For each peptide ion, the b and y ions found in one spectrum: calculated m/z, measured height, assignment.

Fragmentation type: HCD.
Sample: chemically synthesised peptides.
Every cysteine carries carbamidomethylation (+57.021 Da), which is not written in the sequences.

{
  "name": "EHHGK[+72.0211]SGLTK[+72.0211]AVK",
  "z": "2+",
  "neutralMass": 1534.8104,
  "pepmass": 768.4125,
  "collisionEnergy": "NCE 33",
  "mz_values": [147.1128, 246.1812, 267.1088, 317.2183, 404.1677, 517.3344, 618.3821, 635.3617, 645.8255, 661.3052, 788.4876, 875.5197, 918.4428, 1019.4905, 1075.6357, 1132.6572, 1219.6066, 1269.7162, 1290.6437],
  "intensity_values": [24, 19, 50, 19, 45, 10, 12, 100, 12, 6, 15, 28, 11, 8, 16, 85, 8, 37, 12],
  "assignment": ["y1", "y2", "b2", "y3", "b3", "y4", "y5", "y11(2+)", "b11(2+)", "b5", "y7", "y8", "b8", "b9", "y9", "y10", "b10", "y11", "b11"]
}

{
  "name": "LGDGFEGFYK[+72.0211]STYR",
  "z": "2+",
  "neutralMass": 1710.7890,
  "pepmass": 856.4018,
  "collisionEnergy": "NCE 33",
  "mz_values": [171.1128, 175.1190, 286.1397, 338.1823, 343.1612, 439.2299, 490.2296, 526.2620, 619.2722, 637.2904, 726.3781, 889.4414, 1036.5098, 1093.5312, 1222.5739, 1369.6423, 1426.6637, 1541.6907, 1598.7122],
  "intensity_values": [10, 18, 11, 6, 5, 8, 3, 31, 2, 1, 27, 45, 24, 100, 64, 9, 12, 4, 6],
  "assignment": ["b2", "y1", "b3", "y2", "b4", "y3", "b5", "y4", "b6", "b11(2+)", "y5", "y6", "y7", "y8", "y9", "y10", "y11", "y12", "y13"]
}

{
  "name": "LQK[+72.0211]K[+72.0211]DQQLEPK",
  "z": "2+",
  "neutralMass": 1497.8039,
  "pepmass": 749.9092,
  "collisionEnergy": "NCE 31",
  "mz_values": [147.1128, 242.1499, 244.1656, 373.2082, 442.2660, 443.2375, 507.2667, 529.2798, 614.3508, 629.3379, 642.3821, 742.4094, 857.4363, 885.4677, 1013.5262, 1057.5524, 1126.6102, 1257.6685, 1352.7056, 1385.7271],
  "intensity_values": [27, 42, 100, 19, 37, 26, 6, 5, 6, 15, 7, 4, 22, 4, 4, 38, 3, 44, 1, 2],
  "assignment": ["y1", "b2", "y2", "y3", "b3", "b6(2+)", "b7(2+)", "y8(2+)", "y5", "y9(2+)", "b4", "y6", "y7", "b6", "b7", "y8", "b8", "y9", "b10", "y10"]
}

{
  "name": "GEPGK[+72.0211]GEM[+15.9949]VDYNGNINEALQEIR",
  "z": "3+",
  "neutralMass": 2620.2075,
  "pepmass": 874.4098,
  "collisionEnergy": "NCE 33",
  "mz_values": [175.1190, 187.0713, 271.1345, 288.2030, 729.4254, 858.4680, 874.4341, 1648.7925],
  "intensity_values": [53, 8, 5, 16, 100, 14, 45, 15],
  "assignment": ["y1", "b2", "b5(2+)", "y2", "y6", "y7", "y15(2+)", "y14"]
}

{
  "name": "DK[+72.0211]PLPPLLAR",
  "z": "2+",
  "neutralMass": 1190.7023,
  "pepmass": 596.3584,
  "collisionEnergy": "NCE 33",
  "mz_values": [175.1190, 246.1561, 285.1921, 312.1736, 316.1503, 333.7185, 359.2401, 390.2605, 413.2031, 438.7869, 472.3242, 526.2871, 538.8450, 569.3770, 666.4297, 779.5138, 876.5665],
  "intensity_values": [5, 1, 2, 1, 17, 32, 1, 1, 5, 1, 1, 1, 1, 6, 47, 5, 100],
  "assignment": ["y1", "y2", "y5(2+)", "b5(2+)", "b2", "y6(2+)", "y3", "y7(2+)", "b3", "y8(2+)", "y4", "b4", "y9(2+)", "y5", "y6", "y7", "y8"]
}

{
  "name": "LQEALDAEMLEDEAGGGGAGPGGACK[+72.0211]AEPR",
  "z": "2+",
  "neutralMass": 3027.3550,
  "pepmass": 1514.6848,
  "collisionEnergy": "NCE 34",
  "mz_values": [175.1190, 242.1499, 272.1717, 371.1925, 442.2296, 472.2514, 555.3137, 672.3675, 960.4567, 1001.4608, 1017.4782, 1114.5449, 1171.5525, 1243.5875, 1299.6110, 1356.6324, 1413.6539, 1470.6754, 1786.7800, 1914.8386],
  "intensity_values": [16, 34, 100, 22, 16, 25, 9, 13, 8, 7, 10, 51, 51, 9, 20, 18, 24, 24, 11, 13],
  "assignment": ["y1", "b2", "y2", "b3", "b4", "y4", "b5", "y5", "y8", "b9", "y9", "b10", "y11", "b11", "y13", "y14", "y15", "y16", "b18", "b20"]
}

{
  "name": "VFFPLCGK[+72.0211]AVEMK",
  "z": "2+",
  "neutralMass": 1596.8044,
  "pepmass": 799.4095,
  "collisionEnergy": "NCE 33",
  "mz_values": [147.1128, 247.1441, 278.1533, 394.2125, 407.1959, 491.2653, 506.2643, 577.3014, 777.4175, 834.4390],
  "intensity_values": [20, 100, 24, 3, 11, 2, 10, 19, 8, 33],
  "assignment": ["y1", "b2", "y2", "b3", "y3", "b4", "y4", "y5", "y6", "y7"]
}

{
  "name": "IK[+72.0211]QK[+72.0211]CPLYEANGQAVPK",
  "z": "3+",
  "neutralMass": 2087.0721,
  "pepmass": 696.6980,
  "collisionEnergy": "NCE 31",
  "mz_values": [147.1128, 172.1206, 244.1656, 321.6947, 343.2340, 357.2007, 414.2711, 442.2660, 506.7784, 538.7722, 542.3297, 595.3142, 599.3511, 642.3821, 643.8406, 713.3940, 745.3714, 773.8821, 784.4312, 802.4128, 823.9140, 913.4738, 988.0013, 1076.5371, 1375.6926],
  "intensity_values": [57, 5, 100, 3, 5, 15, 10, 18, 6, 7, 6, 4, 10, 28, 3, 15, 4, 7, 18, 7, 2, 16, 1, 44, 3],
  "assignment": ["y1", "y3(2+)", "y2", "b4(2+)", "y3", "y7(2+)", "y4", "b3", "b7(2+)", "y10(2+)", "y5", "y11(2+)", "y6", "b4", "y12(2+)", "y7", "b11(2+)", "b12(2+)", "y8", "b5", "y14(2+)", "y9", "y16(2+)", "y10", "b10"]
}

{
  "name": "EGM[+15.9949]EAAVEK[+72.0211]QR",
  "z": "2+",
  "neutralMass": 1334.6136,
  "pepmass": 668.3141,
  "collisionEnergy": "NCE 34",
  "mz_values": [175.1190, 187.0713, 303.1775, 334.1067, 503.2936, 603.7928, 632.3362, 731.4046, 802.4418, 873.4789, 1002.5214],
  "intensity_values": [100, 2, 3, 4, 8, 3, 14, 12, 20, 9, 2],
  "assignment": ["y1", "b2", "y2", "b3", "y3", "y10(2+)", "y4", "y5", "y6", "y7", "y8"]
}